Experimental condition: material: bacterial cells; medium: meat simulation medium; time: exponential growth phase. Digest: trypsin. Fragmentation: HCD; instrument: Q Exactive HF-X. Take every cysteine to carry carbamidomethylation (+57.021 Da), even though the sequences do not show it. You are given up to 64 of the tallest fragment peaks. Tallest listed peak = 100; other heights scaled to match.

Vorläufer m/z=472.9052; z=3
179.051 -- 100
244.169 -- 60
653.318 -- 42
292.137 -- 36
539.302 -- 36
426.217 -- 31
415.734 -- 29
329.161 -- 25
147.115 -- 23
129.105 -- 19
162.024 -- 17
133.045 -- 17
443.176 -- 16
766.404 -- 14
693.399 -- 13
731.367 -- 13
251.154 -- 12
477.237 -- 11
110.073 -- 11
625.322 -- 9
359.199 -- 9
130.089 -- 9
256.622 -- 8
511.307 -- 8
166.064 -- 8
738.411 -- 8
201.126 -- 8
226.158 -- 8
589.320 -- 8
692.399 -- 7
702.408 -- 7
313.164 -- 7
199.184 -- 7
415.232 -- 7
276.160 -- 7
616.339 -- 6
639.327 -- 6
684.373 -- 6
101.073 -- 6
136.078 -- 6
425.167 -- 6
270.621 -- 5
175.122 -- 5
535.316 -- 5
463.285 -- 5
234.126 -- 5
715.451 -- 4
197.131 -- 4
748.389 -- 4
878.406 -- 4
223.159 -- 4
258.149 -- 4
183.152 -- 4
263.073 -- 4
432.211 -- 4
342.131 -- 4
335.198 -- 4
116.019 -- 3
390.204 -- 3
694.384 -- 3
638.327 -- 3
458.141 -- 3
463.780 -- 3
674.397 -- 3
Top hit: RGDPLM(ox)DGSIDPK
Match confidence: firm, 99%
Other possibilities: none found
PTMs: oxidation on M6; Theoretical neutral mass: 1415.6715 Da; Precursor mass error: +15.7 ppm; Precursor neutral mass: 1415.694 Da
Fragment ions: [(129.11, "y1-H2O"), (130.09, "y1-NH3"), (147.12, "y1"), (226.16, "y2-H2O"), (244.17, "y2"), (258.15, "internal-GSI"), (329.16, "b3"), (359.20, "y3"), (426.22, "b4"), (511.31, "a5"), (539.30, "b5"), (616.34, "y6"), (731.37, "y7"), (878.41, "y8")]